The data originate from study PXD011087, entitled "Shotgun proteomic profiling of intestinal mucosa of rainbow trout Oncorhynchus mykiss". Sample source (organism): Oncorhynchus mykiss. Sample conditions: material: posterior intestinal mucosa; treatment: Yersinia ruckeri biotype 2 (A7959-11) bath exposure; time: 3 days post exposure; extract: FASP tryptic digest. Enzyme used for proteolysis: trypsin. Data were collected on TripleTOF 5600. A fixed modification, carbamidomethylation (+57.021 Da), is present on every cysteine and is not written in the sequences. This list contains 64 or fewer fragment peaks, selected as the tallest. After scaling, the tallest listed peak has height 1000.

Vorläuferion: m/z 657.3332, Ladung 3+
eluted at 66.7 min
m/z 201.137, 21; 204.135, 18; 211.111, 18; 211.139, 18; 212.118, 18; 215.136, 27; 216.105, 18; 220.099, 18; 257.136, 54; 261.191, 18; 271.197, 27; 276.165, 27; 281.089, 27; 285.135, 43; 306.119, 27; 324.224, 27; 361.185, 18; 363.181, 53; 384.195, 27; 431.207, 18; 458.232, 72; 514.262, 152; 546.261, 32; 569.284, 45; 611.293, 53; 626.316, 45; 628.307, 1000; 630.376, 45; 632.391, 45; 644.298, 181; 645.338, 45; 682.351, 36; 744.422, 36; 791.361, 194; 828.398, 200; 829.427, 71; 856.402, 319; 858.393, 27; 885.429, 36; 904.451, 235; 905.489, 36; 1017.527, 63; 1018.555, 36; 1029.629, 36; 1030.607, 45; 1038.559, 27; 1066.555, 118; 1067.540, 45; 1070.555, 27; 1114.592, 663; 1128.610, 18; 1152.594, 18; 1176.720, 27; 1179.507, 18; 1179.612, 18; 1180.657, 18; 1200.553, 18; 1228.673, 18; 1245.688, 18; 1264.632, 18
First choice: RLEDNPMPILFGEGPER
Assignment confidence: firm
Other contenders: none in contention
Mods: none
Monoisotopic mass: 1968.9727 Da
Error: +2.5 ppm
Share of listed intensity explained: 71%
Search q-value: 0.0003
Source protein: Peptidase M20 dimerisation domain-containing protein (LOC118939547, A0A8K9UPL6)
Protein's organism: Oncorhynchus mykiss
Measured neutral mass: 1968.978 Da
Order not fixed by the main ion series: R1-D4, G12-E13, G14-R17
Marked peaks:
* 285.14 = y5-H2O++
* 363.18 = b6++
* 384.20 = y3-NH3
* 458.23 = y4
* 514.26 = b4
* 628.31 = b5
* 644.30 = y6
* 791.36 = y7
* 828.40 = a7
* 856.40 = b7
* 904.45 = y8
* 1017.53 = y9
* 1066.56 = b9
* 1114.59 = y10
* 1179.61 = b10